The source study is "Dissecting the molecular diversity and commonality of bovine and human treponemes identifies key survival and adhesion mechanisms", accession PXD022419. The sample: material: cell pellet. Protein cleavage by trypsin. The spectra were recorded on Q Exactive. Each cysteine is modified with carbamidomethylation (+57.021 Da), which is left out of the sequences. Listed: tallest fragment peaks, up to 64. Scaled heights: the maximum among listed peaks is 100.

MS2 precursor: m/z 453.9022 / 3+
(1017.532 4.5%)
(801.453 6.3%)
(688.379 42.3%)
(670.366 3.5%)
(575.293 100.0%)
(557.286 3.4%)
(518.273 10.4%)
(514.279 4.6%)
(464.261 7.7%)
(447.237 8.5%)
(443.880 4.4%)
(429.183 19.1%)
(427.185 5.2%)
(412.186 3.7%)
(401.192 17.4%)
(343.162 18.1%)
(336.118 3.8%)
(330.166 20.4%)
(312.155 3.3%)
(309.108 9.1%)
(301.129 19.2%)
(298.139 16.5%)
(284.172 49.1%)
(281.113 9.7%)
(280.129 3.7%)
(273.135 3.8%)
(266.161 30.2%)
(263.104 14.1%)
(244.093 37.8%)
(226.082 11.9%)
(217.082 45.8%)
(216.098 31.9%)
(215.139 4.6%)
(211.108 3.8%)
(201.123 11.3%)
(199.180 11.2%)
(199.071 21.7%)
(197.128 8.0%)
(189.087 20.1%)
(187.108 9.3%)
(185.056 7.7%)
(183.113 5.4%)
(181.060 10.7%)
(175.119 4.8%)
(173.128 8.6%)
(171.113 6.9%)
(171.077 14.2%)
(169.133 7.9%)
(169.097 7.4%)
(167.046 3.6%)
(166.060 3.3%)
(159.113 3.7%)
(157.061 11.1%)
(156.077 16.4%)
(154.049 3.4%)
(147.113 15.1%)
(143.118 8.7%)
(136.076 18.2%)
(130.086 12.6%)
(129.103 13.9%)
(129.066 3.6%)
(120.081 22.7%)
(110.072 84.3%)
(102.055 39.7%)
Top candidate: NEVSELLGAYHK [high, 99%]
Mods: none
Molecular formula: C60H94N16O20
Matched intensity: 71%
Bonds covered: 8 of 11
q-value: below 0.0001
Protein: Methyl-accepting chemotaxis protein (FUT82_12410, A0AAE6IUZ8)
Measured neutral mass: 1358.685 Da
Explained peaks: 147.113 is y(1), 284.172 is y(2), 447.237 is y(3), 518.273 is y(4), 575.293 is y(5), 688.379 is y(6), 1017.532 is y(9), 244.093 is b(2), 343.162 is b(3), 129.103 is y(1)-H2O, 130.086 is y(1)-NH3, 266.161 is y(2)-H2O, 226.082 is b(2)-H2O, 412.186 is b(4)-H2O, 216.098 is a(2), 129.066 is int. GA, 143.118 is int. LG-CO, 159.113 is int. VS-CO, 169.097 is int. VS-H2O, 171.113 is int. LG, 187.108 is int. VS, 189.087 is int. SE-CO, 199.071 is int. SE-H2O, 217.082 is int. SE, 273.135 is int. YH-CO, 301.129 is int. YH, 312.155 is int. SEL-H2O, 330.166 is int. SEL, 102.055 is Imm-E, 110.072 is Imm-H, 136.076 is Imm-Y